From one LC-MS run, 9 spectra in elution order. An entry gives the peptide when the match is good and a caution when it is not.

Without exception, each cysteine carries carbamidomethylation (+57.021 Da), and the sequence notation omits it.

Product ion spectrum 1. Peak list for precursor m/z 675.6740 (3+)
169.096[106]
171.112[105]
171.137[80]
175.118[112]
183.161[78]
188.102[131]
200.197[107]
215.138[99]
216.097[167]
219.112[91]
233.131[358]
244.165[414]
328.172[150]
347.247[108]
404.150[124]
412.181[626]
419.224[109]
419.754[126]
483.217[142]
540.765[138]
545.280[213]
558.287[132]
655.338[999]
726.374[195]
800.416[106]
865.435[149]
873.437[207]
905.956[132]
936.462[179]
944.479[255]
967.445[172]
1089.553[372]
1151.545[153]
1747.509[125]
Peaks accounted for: 244.165: y2 +PK, 558.287: y5 +AQD, 655.338: y6 +P, 328.172: y6^2+, 726.374: y7 +A, 873.437: y8 +F, 944.479: y9 +A, 216.097: b2 +NT, 967.445: b8, 540.765: b9^2+ +I, 1151.545: b10 +A, 188.102: a2, 169.096: int AP, 219.112: int AF, 412.181: int PAQD
Plausible peptides:
1. NTPPHAWYIAFAPAQDPK picked at isotope +1 (very likely, 90%)
PTMs: none
Cleavages seen: 8 of 17
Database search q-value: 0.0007
Taxon: Mycolicibacterium smegmatis
Neutral mass: 2024.000 Da (M+1 peak)

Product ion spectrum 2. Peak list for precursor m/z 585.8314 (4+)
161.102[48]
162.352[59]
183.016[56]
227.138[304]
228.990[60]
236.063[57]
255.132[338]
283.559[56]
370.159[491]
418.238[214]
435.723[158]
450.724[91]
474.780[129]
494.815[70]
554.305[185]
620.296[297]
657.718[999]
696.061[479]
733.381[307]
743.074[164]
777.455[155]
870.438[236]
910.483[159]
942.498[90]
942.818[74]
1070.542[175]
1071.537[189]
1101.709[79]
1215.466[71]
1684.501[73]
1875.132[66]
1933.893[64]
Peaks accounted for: 418.238: y3 +DRK, 620.296: y5 +SD, 733.381: y6 +L, 870.438: y7 +H, 435.723: y7^2+, 657.718: y17^3+, 696.061: y18^3+ +D, 255.132: b2 +[+26.0157]-ID, 370.159: b3 +D, 474.780: b8^2+, 227.138: a2
Plausible peptides:
1. [+26.0157]-IDDPILRVPQLAIHLSDDRK (long shot, 35%)
2. something else (likely, 65%)
Neutral mass: 2339.296 Da

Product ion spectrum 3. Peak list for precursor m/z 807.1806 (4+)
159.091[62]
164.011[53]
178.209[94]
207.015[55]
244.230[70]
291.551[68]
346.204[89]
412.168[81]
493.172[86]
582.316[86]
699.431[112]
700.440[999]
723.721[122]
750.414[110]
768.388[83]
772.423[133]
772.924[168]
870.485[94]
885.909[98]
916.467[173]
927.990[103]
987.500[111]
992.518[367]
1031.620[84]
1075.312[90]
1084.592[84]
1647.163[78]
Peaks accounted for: 346.204: y3 +QAK, 916.467: y9, 987.500: y10 +A, 582.316: b6, 750.414: b8 +PA, 772.423: b16^2+, 870.485: b18^2+ +PV, 927.990: b19^2+ +D, 992.518: b20^2+ +E, 1084.592: b22^2+ +IA, 772.924: b16^2+ 13C
Plausible peptides:
1. KAE[+14.0157]PAAPAPVEKPTAAPVDEIAAAAEEVAAQAK (long shot, 20%)
2. K[+14.0157]AEPAAPAPVEKPTAAPVDEIAAAAEEVAAQAK (long shot, 15%)
3. something else (likely, 65%)
Neutral mass: 3224.693 Da

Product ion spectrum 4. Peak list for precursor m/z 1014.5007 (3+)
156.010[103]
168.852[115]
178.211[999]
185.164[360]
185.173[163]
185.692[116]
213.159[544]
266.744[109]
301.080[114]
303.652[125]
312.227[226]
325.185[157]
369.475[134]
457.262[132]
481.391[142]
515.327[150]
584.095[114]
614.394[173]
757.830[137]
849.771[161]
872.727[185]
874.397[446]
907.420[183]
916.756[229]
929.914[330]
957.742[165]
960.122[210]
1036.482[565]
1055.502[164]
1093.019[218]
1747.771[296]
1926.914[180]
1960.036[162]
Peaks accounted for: 515.327: y4, 614.394: y5 +V, 1747.771: y15, 874.397: y15^2+, 1036.482: y18^2+ +PVQ, 1093.019: y19^2+ +I, 213.159: b2 +VI, 312.227: b3 +V, 929.914: y16-NH3^2+, 185.164: a2, 325.185: int PVQ
Plausible peptides:
1. VIVVDDGSAIPVQPSDFSGMHCDVQVLR picked at isotope +1 (very likely, 90%)
PTMs: only the fixed ones
Cleavages seen: 7 of 27
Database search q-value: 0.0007
Taxon: Mycolicibacterium smegmatis
Neutral mass: 3040.480 Da (M+1 peak)

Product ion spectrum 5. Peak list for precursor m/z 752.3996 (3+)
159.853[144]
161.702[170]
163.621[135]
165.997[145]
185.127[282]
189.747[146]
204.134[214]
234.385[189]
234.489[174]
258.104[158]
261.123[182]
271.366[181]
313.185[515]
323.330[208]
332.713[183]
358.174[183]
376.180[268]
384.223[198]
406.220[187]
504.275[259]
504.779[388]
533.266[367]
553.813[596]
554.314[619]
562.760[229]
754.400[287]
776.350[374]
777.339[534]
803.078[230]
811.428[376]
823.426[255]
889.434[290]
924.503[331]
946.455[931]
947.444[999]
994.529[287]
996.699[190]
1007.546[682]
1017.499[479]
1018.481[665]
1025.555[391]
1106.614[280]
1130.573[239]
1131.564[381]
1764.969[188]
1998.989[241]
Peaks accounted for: 204.134: y2 +GK, 376.180: y4 +GN[+0.9840], 777.339: y8, 947.444: y10 +GI, 1018.481: y11 +A, 1131.564: y12 +I, 185.127: b2 +LA, 313.185: b3 +Q, 384.223: b4 +A, 754.400: b8, 811.428: b9 +G, 924.503: b10 +L, 1025.555: b11 +T, 1007.546: b11-H2O, 1106.614: b12-H2O
Plausible peptides:
1. LAQAGAELGLTVIAGINESAGN[+0.9840]GK (long shot, 25%)
2. LAQAGAELGLTVIAGIN[+0.9840]ESAGNGK (long shot, 15%)
3. something else (toss-up, 60%)
Neutral mass: 2254.177 Da

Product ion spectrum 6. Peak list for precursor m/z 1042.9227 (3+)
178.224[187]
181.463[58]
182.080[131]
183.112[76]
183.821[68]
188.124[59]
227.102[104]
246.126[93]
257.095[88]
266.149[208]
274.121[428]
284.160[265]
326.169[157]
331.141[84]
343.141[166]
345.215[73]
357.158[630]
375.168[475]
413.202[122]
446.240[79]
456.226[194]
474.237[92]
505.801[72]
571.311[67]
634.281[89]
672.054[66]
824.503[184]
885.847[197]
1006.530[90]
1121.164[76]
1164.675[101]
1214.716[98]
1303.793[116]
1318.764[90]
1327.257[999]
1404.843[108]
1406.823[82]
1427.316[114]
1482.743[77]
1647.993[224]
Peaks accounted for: 345.215: y3 +TPK, 1647.993: y15, 824.503: y15^2+, 1121.164: y20^2+, 1164.675: y21^2+ +S, 1327.257: y24^2+ +PEV, 1427.316: y26^2+ +TV, 274.121: b2 +IC, 375.168: b3 +T, 474.237: b4 +V, 357.158: b3-H2O, 456.226: b4-H2O, 246.126: a2, 446.240: a4, 227.102: int PE, 326.169: int VPE, 413.202: int PEVS
Plausible peptides:
1. ICTVPEVSSVFIFPPKPKDVLTITLTPK (very likely, 90%)
PTMs: only the fixed ones
Cleavages seen: 7 of 27
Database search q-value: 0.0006
Neutral mass: 3125.746 Da

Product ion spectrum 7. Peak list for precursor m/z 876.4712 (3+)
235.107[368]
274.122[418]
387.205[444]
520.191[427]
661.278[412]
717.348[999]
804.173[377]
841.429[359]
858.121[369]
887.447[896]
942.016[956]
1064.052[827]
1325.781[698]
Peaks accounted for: 1325.781: y12, 942.016: y18^2+, 1064.052: y20^2+ +DE, 387.205: b3 +LLC, 274.122: int LC
Plausible peptides:
1. LLCLDEPAAGFNPSEKAALIDLIR picked at isotope +1 (toss-up, 60%)
2. something else (toss-up, 40%)
Neutral mass: 2626.392 Da (M+1 peak)

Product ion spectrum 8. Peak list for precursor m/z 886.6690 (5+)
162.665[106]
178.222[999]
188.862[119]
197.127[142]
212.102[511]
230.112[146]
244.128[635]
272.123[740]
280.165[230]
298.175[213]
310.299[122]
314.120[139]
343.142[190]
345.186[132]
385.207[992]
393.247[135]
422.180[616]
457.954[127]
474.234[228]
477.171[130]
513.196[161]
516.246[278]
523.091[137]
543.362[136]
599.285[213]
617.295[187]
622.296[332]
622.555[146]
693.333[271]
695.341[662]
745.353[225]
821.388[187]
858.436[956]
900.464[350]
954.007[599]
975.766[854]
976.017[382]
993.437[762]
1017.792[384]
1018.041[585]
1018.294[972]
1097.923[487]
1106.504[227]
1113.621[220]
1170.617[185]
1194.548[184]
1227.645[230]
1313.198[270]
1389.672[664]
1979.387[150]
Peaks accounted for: 543.362: y5, 1170.617: y19^2+, 1227.645: y20^2+ +N, 230.112: b3 +GTA, 212.102: b3-H2O, 343.142: b4-H2O
Plausible peptides:
1. GTAMGLSSFASKPIEEVVAVNDKIFFQIYWLGDRDAILAR picked at isotope +1 (toss-up, 55%)
2. something else (toss-up, 45%)
Neutral mass: 4428.309 Da (M+1 peak)

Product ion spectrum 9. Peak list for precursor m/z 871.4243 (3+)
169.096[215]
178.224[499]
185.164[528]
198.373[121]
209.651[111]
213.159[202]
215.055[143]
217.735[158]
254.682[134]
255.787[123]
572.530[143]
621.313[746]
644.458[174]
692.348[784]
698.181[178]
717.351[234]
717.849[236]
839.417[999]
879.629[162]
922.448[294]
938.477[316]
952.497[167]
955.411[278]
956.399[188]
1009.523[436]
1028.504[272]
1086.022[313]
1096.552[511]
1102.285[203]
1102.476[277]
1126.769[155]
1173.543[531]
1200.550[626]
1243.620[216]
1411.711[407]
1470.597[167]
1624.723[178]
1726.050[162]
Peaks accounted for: 621.313: y4, 692.348: y5 +A, 839.417: y6 +F, 952.497: y7 +L, 1009.523: y8 +G, 1096.552: y9 +S, 1243.620: y10 +F, 1411.711: y12 +PA, 1200.550: y21^2+, 213.159: b2 +LV, 955.411: b9, 1102.476: b10 +F, 185.164: a2, 169.096: int PA
Plausible peptides:
1. LVDDNGGVYFVPAFSGLFAPYWR and a sodium ion in place of a proton (+21.982 Da), position not fixed by the fragments (very likely, 90%)
Taxon: Mycolicibacterium smegmatis
Neutral mass: 2611.251 Da

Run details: Material from Mycolicibacterium smegmatis was analysed. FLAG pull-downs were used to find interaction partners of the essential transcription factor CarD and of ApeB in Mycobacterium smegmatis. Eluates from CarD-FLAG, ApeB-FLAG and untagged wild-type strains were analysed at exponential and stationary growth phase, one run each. Sample conditions: material: cells; genotype: ApeB-FLAG; treatment: anhydrotetracycline induction; dose: 10 ng/mL anhydrotetracycline; time: stationary phase (24 h); medium: Middlebrook 7H9 with 0.2% glycerol and 0.05% Tween 80; extract: anti-FLAG immunoprecipitation eluate. Proteins were subjected to digestion with trypsin. Acquisition details: instrument Orbitrap Fusion Lumos, fragmentation HCD.